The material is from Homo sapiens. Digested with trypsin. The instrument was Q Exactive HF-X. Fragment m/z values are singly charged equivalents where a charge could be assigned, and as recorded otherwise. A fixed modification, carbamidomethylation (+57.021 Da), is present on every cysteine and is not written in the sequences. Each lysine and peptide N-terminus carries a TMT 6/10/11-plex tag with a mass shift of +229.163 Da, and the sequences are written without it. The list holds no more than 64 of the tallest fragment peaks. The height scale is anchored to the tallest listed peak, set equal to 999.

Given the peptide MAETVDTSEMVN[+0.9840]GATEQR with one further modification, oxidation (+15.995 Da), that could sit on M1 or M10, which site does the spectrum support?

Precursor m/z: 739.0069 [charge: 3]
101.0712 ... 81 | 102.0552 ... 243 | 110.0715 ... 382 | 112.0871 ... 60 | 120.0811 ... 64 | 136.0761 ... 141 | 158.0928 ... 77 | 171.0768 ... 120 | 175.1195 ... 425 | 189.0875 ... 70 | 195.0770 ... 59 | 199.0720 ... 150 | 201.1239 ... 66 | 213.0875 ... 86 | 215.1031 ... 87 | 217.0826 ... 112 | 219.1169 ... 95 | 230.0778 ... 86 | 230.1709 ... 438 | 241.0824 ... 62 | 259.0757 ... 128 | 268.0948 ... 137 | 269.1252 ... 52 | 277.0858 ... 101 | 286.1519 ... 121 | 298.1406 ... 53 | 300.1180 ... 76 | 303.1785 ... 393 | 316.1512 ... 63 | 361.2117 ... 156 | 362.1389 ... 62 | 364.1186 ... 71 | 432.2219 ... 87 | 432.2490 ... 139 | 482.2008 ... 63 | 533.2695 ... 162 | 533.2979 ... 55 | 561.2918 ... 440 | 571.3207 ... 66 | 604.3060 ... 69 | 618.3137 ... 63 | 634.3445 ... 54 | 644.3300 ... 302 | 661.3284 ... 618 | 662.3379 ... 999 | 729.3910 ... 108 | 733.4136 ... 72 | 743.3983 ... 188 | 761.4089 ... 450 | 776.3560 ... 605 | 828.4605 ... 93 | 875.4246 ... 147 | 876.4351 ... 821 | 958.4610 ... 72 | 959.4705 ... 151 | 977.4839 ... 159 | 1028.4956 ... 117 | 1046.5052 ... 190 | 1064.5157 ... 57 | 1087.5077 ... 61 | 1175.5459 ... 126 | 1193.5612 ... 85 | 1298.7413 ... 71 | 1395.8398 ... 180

Localized to M10: MAETVDTSEM[+15.9949]VN[+0.9840]GATEQR. Evidence: b4 at 662.3379, b5 at 761.4089 and b6 at 876.4351. Fits M10. Does not fit M1.

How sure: firm, 99%
Peaks accounted for: 101.0712 [Q immonium], 102.0552 [E immonium], 112.0871 [R-NH3 immonium], 158.0928 [y1-NH3], 171.0768 [internal TS-H2O], 175.1195 [y1], 189.0875 [internal TS], 199.0720 [internal DT-H2O], 201.1239 [internal TV], 215.1031 [internal VD], 217.0826 [internal DT], 230.1709 [intact tag], 259.0757 [internal EM[+15.9949]-H2O], 277.0858 [internal EM[+15.9949]], 286.1519 [y2-NH3], 298.1406 [internal TVD-H2O], 303.1785 [y2], 316.1512 [internal TVD], 361.2117 [b1], 362.1389 [internal M[+15.9949]VN[+0.9840]], 364.1186 [internal SEM[+15.9949]], 432.2219 [y3], 432.2490 [b2], 533.2695 [y4], 533.2979 [a3], 561.2918 [b3], 604.3060 [y5], 634.3445 [a4], 644.3300 [b4-H2O], 661.3284 [y6], 662.3379 [b4], 733.4136 [a5], 743.3983 [b5-H2O], 761.4089 [b5], 776.3560 [y7], 875.4246 [y8], 876.4351 [b6], 958.4610 [y9-CH4SO], 959.4705 [b7-H2O], 977.4839 [b7], 1046.5052 [b8-H2O], 1064.5157 [b8], 1087.5077 [y10-CH4SO], 1175.5459 [b9-H2O], 1193.5612 [b9]